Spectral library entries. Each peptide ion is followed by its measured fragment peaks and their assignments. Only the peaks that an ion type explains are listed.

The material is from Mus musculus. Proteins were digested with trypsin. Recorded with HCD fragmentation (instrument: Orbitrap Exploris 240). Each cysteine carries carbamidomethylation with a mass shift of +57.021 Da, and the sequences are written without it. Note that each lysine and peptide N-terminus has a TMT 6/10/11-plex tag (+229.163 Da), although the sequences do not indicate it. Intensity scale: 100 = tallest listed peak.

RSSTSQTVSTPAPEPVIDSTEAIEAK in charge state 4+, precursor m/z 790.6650
169.094	9	internal-PA
169.131	32	internal-PV-CO
197.125	25	internal-PV
199.105	9	internal-TP
227.099	29	internal-PE
230.166	32	whole tag
324.150	13	internal-PEP
376.269	52	y1
395.186	14	internal-PAPE
423.216	8	internal-PEPV
425.233	26	internal-PVID
447.306	62	y2
489.258	10	b7++
538.790	13	b8++
558.336	10	y3-H2O
573.299	11	b9-H2O++
576.346	84	y3
582.306	15	b9++
623.823	39	b10-H2O++
632.828	42	b10++
661.374	7	b4
672.349	6	b11-H2O++
681.352	10	b11++
689.428	45	y4
716.871	95	b12++
760.463	35	y5
815.920	11	y13++
829.916	100	b14++
878.440	12	b15++
889.509	11	y6
927.975	28	b16++
977.507	6	b7
984.522	6	b17++
1042.032	6	b18++
1048.580	7	a8
1076.572	10	b8
1163.603	8	b9
1192.600	8	y9
1236.653	12	a10
1246.636	7	b10-H2O
1264.649	25	b10
1404.742	12	a12
1432.735	20	b12
Probability: 0.99

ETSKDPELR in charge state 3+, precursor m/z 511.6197
112.085	3	immonium R-NH3
158.090	7	y1-NH3
175.116	31	y1
199.105	2	internal-PE-CO
227.099	8	internal-PE
230.166	14	whole tag
271.172	6	y2-NH3
288.199	50	y2
331.213	3	a1
340.181	3	internal-PEL
359.207	8	b1
452.772	6	b4++
460.254	4	b2
473.285	2	internal-KD
496.280	2	y4-H2O
497.263	7	y4-NH3
501.280	3	b5-H2O++
514.290	100	y4
519.290	1	a3
547.284	3	b3
558.812	2	b6++
560.316	3	internal-SKD
587.826	3	y8++
623.331	27	b7++
661.362	7	internal-TSKD
Probability: 0.99

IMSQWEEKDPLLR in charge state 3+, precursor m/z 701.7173
112.085	3	immonium R-NH3
158.090	4	y1-NH3
159.089	7	immonium W
175.116	28	y1
183.146	4	internal-PL-CO
211.141	6	internal-PL
213.084	5	internal-DP
230.166	40	whole tag
271.172	5	y2-NH3
315.254	8	a1
343.249	12	b1
473.286	5	internal-KD
474.288	10	b2
481.305	8	y4-NH3
498.332	100	y4
561.319	5	b3
602.326	5	internal-EKD
661.380	2	a4
689.374	12	b4
731.365	4	internal-EEKD
745.896	4	b8++
803.407	26	b9++
851.937	3	b10++
875.446	4	b5
880.948	3	y12++
881.449	5	y12++ isotope
1004.495	4	b6
1133.524	6	b7
Probability: 0.99

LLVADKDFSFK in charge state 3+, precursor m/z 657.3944
120.079	12	immonium F
230.166	100	whole tag
315.254	23	a1
343.249	42	b1
376.270	26	y1
428.337	8	a2
456.331	38	b2
473.285	5	internal-DK
523.336	15	y2
527.403	4	a3
555.399	23	b3
607.372	26	b7++
610.367	16	y3
615.359	32	y6++
626.435	9	b4
659.347	5	internal-ADKD
672.871	5	y7++
680.906	5	b8++
708.388	13	y8++
724.419	4	b9++
724.922	6	b9++ isotope
741.458	28	b5
757.432	34	y4
757.922	8	y9++
814.464	14	y10++
814.964	16	y10++ isotope
872.453	13	y5
1415.770	4	y8
Probability: 0.99

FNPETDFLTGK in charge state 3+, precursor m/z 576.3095
120.079	95	immonium F
199.104	6	internal-PE-CO
217.079	7	internal-TD
227.099	6	internal-PE
230.166	27	whole tag
376.270	35	y1
377.233	18	b1
388.742	4	y5-H2O++
433.291	51	y2
446.254	4	y6-H2O++
463.281	5	a2
491.274	100	b2
534.337	77	y3
629.408	17	y4-H2O
647.418	18	y4
689.372	8	a4
717.364	27	b4
915.430	5	b6-H2O
933.435	83	b6
1052.503	7	a7
1080.502	5	b7
Probability: 0.99